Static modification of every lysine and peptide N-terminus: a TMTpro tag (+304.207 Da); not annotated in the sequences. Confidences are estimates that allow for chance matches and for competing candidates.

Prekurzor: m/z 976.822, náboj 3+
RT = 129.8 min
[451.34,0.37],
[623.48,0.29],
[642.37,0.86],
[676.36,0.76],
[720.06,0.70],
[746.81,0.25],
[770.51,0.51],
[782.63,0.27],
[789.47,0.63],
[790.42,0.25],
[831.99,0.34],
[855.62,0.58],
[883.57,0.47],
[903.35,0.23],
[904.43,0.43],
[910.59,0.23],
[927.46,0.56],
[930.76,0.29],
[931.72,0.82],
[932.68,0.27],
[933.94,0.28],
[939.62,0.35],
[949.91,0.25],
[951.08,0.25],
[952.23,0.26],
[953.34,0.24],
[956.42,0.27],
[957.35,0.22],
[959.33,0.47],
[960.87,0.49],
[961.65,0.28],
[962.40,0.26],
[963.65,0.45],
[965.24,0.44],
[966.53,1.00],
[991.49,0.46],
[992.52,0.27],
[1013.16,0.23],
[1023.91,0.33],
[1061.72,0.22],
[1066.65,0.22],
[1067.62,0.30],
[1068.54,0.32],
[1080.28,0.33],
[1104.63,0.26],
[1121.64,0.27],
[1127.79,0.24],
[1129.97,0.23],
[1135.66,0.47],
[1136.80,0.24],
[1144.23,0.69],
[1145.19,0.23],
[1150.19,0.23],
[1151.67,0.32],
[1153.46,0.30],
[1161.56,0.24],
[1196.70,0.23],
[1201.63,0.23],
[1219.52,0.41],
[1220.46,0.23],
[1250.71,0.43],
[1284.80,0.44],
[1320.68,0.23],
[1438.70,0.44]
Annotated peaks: 642.37 [y6], 789.47 [y7 +F], 904.43 [y8 +D], 991.49 [y9 +S], 1104.63 [y10 +L], 1219.52 [y11 +D], 1438.70 [b11], 770.51 [b12++ +T], 855.62 [b14++ +GL], 1013.16 [b17++ +DLS], 1144.23 [b19++ +DF], 1284.80 [b22++ +PAL], 1201.63 [y11-H2O], 1061.72 [b18-H2O++], 790.42 [y7 iso1], 1220.46 [y11 iso1]
Plausible peptides:
#1 IFNGTDGSENVTGLDLSDFPALADR, probability 0.90
Chemical formula: C121[13C]7H199N31[15N]2O45
Theoretical neutral mass: 2927.4473 Da
Bond coverage: 9 of 24
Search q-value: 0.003
From protein: CCR4-NOT transcription complex subunit 2 (CNOT2, Q9NZN8)
Species: Homo sapiens
Precursor neutral mass: 2927.444 Da
Specificity: one end was not made by the enzyme
Stretches of unproven order: I1-V11, G13-L14, P20-L22, A23-R25

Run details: Species sampled: Homo sapiens. Sample details: strain: HEK293T; material: cultured cells; extract: AHA-labelled newly synthesized proteins, streptavidin enrichment. Protease: trypsin. Instrument: Orbitrap Fusion Lumos; fragmentation: CID. Fragment tolerance: 0.5 m/z.